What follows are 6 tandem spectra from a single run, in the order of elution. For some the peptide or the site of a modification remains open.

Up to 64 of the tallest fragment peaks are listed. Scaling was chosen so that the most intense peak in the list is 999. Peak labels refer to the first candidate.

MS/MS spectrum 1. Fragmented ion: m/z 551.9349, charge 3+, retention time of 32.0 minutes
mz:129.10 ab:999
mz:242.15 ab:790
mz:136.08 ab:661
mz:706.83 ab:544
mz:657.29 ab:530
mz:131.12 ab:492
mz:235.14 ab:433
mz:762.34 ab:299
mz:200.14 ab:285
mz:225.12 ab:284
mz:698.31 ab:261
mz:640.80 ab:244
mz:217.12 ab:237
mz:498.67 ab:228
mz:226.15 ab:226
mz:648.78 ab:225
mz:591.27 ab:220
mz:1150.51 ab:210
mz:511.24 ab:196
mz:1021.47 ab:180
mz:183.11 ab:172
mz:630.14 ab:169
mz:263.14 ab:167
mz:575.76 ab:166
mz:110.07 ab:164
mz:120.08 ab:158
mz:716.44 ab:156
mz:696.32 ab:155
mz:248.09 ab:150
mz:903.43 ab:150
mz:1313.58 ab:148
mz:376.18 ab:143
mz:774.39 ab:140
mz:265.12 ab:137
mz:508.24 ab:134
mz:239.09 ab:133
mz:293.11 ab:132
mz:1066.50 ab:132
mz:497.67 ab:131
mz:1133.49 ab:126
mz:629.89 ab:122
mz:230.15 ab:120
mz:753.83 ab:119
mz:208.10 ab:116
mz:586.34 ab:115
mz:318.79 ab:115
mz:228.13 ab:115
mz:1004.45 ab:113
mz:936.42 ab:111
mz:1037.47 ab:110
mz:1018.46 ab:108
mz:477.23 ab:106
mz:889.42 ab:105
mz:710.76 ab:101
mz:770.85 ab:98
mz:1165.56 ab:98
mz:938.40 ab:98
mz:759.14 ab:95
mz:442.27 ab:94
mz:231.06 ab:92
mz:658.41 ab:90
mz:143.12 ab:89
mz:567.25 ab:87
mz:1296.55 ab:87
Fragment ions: y2 at 248.09 | y3 at 376.18 | y4 at 477.23 | y9 at 1021.47 | y9++ at 511.24 | y10 at 1150.51 | y10++ at 575.76 | y11 at 1313.58 | y11++ at 657.29 | y12++ at 706.83 | y13++ at 770.85 | b2 at 242.15 | y2-NH3 at 231.06 | y9-NH3 at 1004.45 | y10-NH3 at 1133.49 | y10-NH3++ at 567.25 | y11-NH3 at 1296.55 | y11-NH3++ at 648.78 | y12-NH3++ at 698.31 | y13-NH3++ at 762.34 | b2-NH3 at 225.12 | internal-QV-CO at 200.14 | internal-QV at 228.13 | internal-TK at 230.15 | internal-VY-CO at 235.14 | internal-VY at 263.14 | internal-YE-CO at 265.12 | internal-YE at 293.11 | imm(Y) at 136.08
Call: IQVYEGERAMTKDN
How sure: confident, 99%
Calculated mass: 1652.7828 Da | Explained intensity: 53% | Bonds covered: 8 of 13

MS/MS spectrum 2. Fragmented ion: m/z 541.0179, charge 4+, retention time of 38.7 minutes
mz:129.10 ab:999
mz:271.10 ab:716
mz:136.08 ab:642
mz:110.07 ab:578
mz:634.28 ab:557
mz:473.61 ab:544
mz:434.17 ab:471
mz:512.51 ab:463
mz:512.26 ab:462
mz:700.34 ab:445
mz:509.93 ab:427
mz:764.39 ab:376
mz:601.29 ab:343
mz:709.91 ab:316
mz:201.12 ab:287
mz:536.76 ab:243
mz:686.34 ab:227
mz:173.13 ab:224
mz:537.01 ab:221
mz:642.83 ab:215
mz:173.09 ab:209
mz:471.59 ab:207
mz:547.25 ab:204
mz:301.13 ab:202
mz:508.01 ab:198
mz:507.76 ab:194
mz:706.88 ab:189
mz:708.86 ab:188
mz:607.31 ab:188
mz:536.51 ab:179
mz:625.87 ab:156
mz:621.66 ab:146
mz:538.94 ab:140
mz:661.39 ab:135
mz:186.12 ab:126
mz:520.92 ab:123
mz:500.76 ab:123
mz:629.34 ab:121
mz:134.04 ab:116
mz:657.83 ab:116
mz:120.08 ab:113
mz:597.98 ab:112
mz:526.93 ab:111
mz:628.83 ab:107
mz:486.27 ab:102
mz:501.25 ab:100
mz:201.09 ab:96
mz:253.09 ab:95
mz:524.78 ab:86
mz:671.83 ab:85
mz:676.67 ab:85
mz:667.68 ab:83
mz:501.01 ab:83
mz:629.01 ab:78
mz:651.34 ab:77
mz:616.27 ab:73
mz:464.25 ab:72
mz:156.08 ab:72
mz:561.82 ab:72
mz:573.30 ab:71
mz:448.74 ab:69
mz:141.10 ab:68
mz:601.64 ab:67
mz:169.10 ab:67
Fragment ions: y1 at 134.04 | y2 at 271.10 | y3 at 434.17 | y4 at 547.25 | y5 at 634.28 | y12+++ at 520.92 | y16++++ at 512.26 | b5 at 601.29 | b8++ at 524.78 | b10++ at 671.83 | b11++ at 700.34 | b12++ at 764.39 | b12+++ at 509.93 | b13+++ at 538.94 | b16+++ at 676.67 | y2-H2O at 253.09 | y5-H2O at 616.27 | a2 at 201.12 | a5 at 573.30 | prec-H2O++++ at 536.51 | prec-NH3++++ at 536.76 | internal-GK at 186.12 | internal-YH at 301.13 | internal-IRSE at 486.27 | imm(H) at 110.07 | imm(Y) at 136.08 | y16++++ isotope at 512.51 | prec-NH3++++ isotope at 537.01
Call: DIRSEYKRMYGKSLYHD
How sure: confident, 99%
Calculated mass: 2160.0422 Da | Explained intensity: 56% | Bonds covered: 10 of 16

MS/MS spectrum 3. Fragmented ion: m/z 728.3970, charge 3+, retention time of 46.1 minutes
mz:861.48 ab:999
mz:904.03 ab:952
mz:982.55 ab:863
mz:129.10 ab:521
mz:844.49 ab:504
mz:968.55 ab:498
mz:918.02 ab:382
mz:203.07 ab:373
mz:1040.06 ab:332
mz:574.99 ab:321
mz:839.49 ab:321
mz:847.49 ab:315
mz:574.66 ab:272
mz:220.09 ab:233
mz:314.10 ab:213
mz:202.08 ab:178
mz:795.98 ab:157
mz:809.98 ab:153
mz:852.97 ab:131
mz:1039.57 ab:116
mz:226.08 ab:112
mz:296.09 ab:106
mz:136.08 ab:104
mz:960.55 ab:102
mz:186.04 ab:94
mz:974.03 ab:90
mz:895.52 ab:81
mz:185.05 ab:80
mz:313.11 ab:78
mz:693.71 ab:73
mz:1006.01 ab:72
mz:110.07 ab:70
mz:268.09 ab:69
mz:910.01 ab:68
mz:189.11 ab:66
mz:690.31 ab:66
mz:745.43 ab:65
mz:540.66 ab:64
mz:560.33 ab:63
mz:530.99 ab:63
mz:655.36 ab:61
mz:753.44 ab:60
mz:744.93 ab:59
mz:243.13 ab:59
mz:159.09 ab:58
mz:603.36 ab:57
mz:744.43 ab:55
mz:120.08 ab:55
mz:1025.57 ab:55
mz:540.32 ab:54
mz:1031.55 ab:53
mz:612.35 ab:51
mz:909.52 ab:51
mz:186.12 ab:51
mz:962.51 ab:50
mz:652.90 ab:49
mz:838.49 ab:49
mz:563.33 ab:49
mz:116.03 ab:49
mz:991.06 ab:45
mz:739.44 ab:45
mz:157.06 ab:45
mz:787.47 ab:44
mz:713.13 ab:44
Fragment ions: y2 at 220.09 | b4++ at 186.12 | b11++ at 652.90 | b13++ at 753.44 | b14++ at 809.98 | b15++ at 861.48 | b16++ at 918.02 | b17++ at 982.55 | b18++ at 1039.57 | y2-H2O at 202.08 | y2-NH3 at 203.07 | y16-NH3++ at 962.51 | b13-H2O++ at 744.43 | b13-NH3++ at 744.93 | b15-NH3++ at 852.97 | b16-NH3++ at 909.52 | b17-NH3++ at 974.03 | imm(F) at 120.08 | imm(Y) at 136.08 | b13-NH3++ isotope at 745.43
Call: GGKKLRVFVYRNSLCIENS
How sure: fairly confident, 90%
Calculated mass: 2182.1681 Da | Explained intensity: 39% | Bonds covered: 8 of 18

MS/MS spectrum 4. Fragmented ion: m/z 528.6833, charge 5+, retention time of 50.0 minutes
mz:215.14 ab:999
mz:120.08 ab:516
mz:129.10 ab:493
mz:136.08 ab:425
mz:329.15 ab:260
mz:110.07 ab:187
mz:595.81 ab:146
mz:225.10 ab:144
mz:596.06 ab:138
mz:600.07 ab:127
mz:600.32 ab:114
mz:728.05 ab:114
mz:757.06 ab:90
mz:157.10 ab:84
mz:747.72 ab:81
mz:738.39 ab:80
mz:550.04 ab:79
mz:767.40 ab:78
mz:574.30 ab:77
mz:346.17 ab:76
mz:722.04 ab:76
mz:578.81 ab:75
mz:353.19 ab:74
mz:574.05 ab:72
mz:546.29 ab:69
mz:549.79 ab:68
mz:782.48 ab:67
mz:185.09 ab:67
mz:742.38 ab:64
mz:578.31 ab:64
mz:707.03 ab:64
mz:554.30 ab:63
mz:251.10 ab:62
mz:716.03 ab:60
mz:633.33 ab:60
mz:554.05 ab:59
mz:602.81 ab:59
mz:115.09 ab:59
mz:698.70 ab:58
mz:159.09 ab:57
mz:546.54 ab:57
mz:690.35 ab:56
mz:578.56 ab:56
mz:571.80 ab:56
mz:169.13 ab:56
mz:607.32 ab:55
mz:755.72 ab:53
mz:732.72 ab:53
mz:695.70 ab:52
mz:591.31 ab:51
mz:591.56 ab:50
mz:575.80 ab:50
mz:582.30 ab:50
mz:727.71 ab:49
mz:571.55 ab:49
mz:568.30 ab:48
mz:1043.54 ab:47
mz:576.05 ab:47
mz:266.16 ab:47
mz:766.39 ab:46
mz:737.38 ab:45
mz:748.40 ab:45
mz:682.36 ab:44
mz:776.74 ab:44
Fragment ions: y2 at 215.14 | y5 at 546.29 | b3 at 353.19 | b16+++ at 698.70 | b17+++ at 747.72 | b9-NH3++ at 582.30 | b11-NH3++ at 682.36 | imm(H) at 110.07 | imm(F) at 120.08 | imm(W) at 159.09
Call: KSHKWDRELISERWKNFPSPV
How sure: tentative, 60%

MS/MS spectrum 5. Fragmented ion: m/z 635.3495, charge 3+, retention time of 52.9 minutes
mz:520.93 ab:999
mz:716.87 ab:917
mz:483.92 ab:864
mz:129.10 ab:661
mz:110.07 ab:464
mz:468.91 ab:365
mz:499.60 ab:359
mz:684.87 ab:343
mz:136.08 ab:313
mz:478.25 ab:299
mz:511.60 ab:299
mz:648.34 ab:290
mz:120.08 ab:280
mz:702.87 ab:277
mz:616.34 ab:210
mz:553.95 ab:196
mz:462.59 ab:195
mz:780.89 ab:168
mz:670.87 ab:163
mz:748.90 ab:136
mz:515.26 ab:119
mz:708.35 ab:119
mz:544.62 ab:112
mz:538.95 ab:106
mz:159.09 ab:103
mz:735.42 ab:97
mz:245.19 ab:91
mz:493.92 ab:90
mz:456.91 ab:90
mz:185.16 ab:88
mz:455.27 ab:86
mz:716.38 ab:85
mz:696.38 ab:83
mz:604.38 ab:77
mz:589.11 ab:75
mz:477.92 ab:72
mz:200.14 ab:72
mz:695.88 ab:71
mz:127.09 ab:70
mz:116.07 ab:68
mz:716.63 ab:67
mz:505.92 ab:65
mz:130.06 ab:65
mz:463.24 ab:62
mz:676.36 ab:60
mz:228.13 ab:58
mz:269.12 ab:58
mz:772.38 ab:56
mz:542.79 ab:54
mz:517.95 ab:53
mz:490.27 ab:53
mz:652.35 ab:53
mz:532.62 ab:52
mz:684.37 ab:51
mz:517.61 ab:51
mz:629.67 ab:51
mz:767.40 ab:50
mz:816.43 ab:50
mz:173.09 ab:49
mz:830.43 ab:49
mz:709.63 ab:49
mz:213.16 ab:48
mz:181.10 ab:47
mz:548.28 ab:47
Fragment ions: y2 at 245.19 | b8++ at 542.79 | b10++ at 648.34 | b11++ at 716.87 | b12++ at 780.89 | b13++ at 830.43 | b2-NH3 at 269.12 | b11-NH3++ at 708.35 | b12-NH3++ at 772.38 | prec-NH3+++ at 629.67 | imm(H) at 110.07 | imm(W) at 159.09
Call: ERPRLWVM[Oxidation]PNHQVLL
How sure: fairly confident, 90%
Calculated mass: 1903.0251 Da | Explained intensity: 22% | Bonds covered: 5 of 14

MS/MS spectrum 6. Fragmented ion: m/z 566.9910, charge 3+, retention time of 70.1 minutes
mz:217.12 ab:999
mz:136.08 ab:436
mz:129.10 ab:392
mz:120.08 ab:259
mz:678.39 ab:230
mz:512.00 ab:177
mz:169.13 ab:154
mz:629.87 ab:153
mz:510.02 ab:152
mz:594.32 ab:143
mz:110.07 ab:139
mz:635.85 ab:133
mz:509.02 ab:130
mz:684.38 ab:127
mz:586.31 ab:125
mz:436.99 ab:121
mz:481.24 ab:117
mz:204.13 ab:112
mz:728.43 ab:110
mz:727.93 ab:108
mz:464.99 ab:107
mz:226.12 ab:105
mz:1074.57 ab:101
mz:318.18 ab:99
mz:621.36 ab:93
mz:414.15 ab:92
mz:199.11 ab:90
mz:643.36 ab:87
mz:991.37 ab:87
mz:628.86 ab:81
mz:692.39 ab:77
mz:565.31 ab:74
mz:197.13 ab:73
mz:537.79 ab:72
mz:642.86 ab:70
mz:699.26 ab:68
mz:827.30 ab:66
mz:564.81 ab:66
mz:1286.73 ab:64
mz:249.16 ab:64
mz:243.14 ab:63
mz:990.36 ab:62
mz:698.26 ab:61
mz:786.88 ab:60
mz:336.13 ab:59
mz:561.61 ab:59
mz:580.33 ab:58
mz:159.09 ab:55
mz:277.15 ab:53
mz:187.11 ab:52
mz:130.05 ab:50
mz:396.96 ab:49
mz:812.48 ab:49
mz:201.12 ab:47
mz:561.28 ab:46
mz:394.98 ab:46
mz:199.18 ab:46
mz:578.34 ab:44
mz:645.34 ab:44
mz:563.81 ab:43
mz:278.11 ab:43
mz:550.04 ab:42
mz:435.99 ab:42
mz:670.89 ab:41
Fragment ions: y2 at 217.12 | b5 at 684.38 | b6 at 812.48 | b8 at 1074.57 | b8++ at 537.79 | b9++ at 594.32 | b10 at 1286.73 | b11++ at 692.39 | y2-H2O at 199.11 | y10-H2O++ at 563.81 | imm(F) at 120.08 | imm(W) at 159.09
Call: IWRVEKFDLVPVPT
How sure: confident, 99%
Calculated mass: 1697.9505 Da | Explained intensity: 29% | Bonds covered: 7 of 13

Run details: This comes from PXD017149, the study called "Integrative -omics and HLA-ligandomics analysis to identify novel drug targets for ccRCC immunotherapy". Taxonomy: Homo sapiens. Recorded for this sample: material: tumor tissue; clinical group: clear cell renal cell carcinoma; extract: HLA class II peptides (Tü39 and L243 immunoprecipitation). Proteolytic digestion was not part of the sample preparation. For these measurements the instrument was LTQ Orbitrap and fragmentation was done by HCD.